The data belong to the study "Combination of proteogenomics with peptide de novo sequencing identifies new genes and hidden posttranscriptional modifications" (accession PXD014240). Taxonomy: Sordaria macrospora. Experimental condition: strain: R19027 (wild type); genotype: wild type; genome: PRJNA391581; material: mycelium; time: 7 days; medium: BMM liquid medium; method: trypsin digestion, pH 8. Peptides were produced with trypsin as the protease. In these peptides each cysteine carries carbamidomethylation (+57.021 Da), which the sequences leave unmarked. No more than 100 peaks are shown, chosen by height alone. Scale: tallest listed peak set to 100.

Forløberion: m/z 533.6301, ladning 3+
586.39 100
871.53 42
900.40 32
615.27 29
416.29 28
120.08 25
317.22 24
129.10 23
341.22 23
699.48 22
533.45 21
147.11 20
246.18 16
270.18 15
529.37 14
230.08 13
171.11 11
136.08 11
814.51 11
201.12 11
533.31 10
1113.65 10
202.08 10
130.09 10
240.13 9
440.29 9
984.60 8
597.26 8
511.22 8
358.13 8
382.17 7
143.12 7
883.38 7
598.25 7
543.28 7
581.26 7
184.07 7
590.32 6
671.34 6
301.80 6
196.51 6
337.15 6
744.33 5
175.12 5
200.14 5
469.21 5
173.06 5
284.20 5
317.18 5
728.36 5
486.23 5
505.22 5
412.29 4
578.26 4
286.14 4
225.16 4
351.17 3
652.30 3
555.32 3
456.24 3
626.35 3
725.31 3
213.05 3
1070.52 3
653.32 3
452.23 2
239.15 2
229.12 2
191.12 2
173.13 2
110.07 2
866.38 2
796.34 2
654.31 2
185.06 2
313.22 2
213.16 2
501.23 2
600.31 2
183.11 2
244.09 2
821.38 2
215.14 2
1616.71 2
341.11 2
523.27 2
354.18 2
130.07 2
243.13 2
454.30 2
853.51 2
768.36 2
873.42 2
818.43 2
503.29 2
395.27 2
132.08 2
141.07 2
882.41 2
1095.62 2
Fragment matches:
y1 +K 147.11
y2 +V 246.18
y3 +A 317.22
y4 +V 416.29
y5 +L 529.37
y6 +G 586.39
y7 +L 699.48
y8 +D 814.51
y9 +G 871.53
y10 +I 984.60
y11 +E 1113.65
b2 +ND 230.08
b3 +Q 358.13
b4 +K 486.23
b5 +E 615.27
b6 +I 728.36
b8 +GD 900.40
b10 +LG 1070.52
y1-H2O 129.10
y1-NH3 130.09
y9-H2O 853.51
b2-NH3 213.05
b3-NH3 341.11
b5-H2O 597.26
b5-NH3 598.25
b8-NH3 883.38
a2 202.08
IG-CO internal 143.12
IG internal 171.11
GD internal 173.06
DL-CO internal 201.12
LV internal 213.16
EI-CO internal 215.14
DL internal 229.12
EI internal 243.13
DQ internal 244.09
GLV internal 270.18
LGL internal 284.20
IGD internal 286.14
GLVA internal 341.22
DQKE internal 501.23
First choice: NDQKEIGDLGLVAVK [confident]
Mods: none | Formula: C69H119N19O24 | Error: +0.6 ppm | Intensity explained: 67% | Measured neutral mass: 1597.868 Da | Residues whose order the peaks leave open: N1-D2